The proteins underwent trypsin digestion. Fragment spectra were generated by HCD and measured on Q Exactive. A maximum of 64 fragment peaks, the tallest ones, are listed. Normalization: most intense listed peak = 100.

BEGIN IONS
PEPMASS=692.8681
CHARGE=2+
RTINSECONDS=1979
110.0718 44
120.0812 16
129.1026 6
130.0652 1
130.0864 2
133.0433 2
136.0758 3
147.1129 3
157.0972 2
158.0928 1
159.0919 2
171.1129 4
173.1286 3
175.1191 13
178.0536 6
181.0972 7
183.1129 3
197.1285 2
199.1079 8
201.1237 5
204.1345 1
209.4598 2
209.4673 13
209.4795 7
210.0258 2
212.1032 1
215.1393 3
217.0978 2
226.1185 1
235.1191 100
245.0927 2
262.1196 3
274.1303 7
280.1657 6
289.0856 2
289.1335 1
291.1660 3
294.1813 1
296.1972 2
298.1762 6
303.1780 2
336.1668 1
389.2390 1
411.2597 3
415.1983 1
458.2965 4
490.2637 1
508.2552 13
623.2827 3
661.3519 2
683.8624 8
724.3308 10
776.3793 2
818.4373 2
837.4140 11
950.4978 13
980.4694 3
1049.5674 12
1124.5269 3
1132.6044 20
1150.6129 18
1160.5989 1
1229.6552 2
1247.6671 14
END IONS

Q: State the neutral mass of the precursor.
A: The expression (m/z − 1.00728) × 2 evaluates to 1383.722 Da.

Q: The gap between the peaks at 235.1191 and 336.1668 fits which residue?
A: A gap of 101.0477 fits threonine (T), residue mass 101.0477.

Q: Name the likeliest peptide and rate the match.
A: HPTVLLTDTTMR (prob. 99%)

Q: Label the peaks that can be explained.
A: b2 = 235.1191, H immonium = 110.0718, y10-18 = 1132.6044, y10 = 1150.6129, y11 = 1247.6671, y8 = 950.4978, y1 = 175.1191, y4 = 508.2552, y9 = 1049.5674, y7 = 837.4140, y6 = 724.3308, prec-18(2+) = 683.8624, int PT = 199.1079, int PT-18 = 181.0972, int PTV = 298.1762, int PTV-18 = 280.1657, int TV = 201.1237, int PT-28 = 171.1129, int PTVL = 411.2597, y5 = 623.2827, int TV-28 = 173.1286, int TV-18 = 183.1129, int LT = 215.1393, y11-18 = 1229.6552, int LT-18 = 197.1285, y1-17 = 158.0928, y2-17 = 289.1335, b3 = 336.1668

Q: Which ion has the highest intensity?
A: m/z: 235.1191 | Ion: b2 | Description: the first 2 residues (HP), charge 1+

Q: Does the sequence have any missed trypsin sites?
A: Zero.